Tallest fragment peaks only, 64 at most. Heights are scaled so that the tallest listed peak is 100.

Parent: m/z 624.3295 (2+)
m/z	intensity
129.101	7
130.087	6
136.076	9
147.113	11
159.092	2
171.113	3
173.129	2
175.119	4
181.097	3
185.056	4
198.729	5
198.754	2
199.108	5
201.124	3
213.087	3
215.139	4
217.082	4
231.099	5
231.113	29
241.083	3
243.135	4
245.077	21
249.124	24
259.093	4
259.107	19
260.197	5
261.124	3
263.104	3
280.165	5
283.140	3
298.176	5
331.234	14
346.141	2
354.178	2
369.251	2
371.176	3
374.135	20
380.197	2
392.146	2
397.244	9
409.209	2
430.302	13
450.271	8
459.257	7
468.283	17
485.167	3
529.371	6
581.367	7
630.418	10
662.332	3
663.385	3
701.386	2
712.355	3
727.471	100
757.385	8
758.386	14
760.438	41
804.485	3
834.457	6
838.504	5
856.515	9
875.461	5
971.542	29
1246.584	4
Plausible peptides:
1. EFDEPTVVAIK	near certain, 99%
Molecular formula: C57H90N12O19
Theoretical neutral mass: 1246.6445 Da
Error: -0.1 ppm
Stretches of unproven order: E1-F2
Interpreted peaks:
mz,ion
129.10,y1-H2O+
130.09,y1-NH3+
147.11,y1+
171.11,internal VA
173.13,internal TV-CO
181.10,internal PT-H2O
199.11,internal PT
201.12,internal TV
217.08,internal DE-CO
245.08,internal DE
249.12,a2+
259.11,b2-H2O+
260.20,y2+
263.10,internal FD
280.17,internal PTV-H2O
298.18,internal PTV
331.23,y3+
374.14,b3-H2O+
392.15,b3+
397.24,internal PTVV
430.30,y4+
468.28,internal PTVVA
529.37,y5+
581.37,internal PTVVAI
630.42,y6+
727.47,y7+
838.50,y8-H2O+
856.52,y8+
971.54,y9+

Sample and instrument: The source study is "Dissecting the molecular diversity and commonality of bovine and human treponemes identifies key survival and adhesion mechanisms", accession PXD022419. The sample: organism: Treponema phagedenis; material: cell pellet. Protease for the digest: trypsin. Which instrument? Q Exactive.